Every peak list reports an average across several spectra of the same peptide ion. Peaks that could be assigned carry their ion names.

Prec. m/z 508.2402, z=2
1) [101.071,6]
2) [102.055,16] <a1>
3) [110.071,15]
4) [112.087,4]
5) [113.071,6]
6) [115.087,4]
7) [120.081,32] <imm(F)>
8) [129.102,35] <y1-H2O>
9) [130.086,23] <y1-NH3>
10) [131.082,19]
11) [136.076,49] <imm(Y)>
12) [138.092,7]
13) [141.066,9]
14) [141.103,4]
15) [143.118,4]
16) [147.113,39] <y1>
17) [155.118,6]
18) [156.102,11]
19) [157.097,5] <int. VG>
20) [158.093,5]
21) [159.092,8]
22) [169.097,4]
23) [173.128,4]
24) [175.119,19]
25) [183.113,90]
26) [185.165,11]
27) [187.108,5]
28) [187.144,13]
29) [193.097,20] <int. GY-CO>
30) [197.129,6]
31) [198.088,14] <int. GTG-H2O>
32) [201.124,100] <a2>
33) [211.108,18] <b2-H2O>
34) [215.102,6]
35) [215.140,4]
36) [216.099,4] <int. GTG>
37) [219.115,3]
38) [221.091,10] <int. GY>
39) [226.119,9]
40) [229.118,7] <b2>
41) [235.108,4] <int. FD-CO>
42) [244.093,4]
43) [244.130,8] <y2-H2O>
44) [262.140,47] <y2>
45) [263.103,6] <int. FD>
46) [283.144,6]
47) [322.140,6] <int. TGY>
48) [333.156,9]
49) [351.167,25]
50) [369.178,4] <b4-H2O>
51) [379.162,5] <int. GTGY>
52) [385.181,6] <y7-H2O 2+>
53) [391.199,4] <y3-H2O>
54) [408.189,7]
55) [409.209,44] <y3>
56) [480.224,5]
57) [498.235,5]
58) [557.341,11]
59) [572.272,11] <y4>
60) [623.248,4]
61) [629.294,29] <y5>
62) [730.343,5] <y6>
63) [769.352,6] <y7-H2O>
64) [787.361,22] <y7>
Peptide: EVGTGYFDK
ID confidence: 0.99
Other possibilities: none
Mods: none
Elemental formula: C46H66N10O16
Calculated mass: 1014.4658 Da
Matched intensity: 62%
Protein match: Isocitrate lyase (aceA, P0A9G6)
Protein positions: 402-410
Organism: Escherichia coli
Order not shown by the fragments: E1-V2

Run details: The sample material stems from Escherichia coli. Ion dissociation was performed by HCD.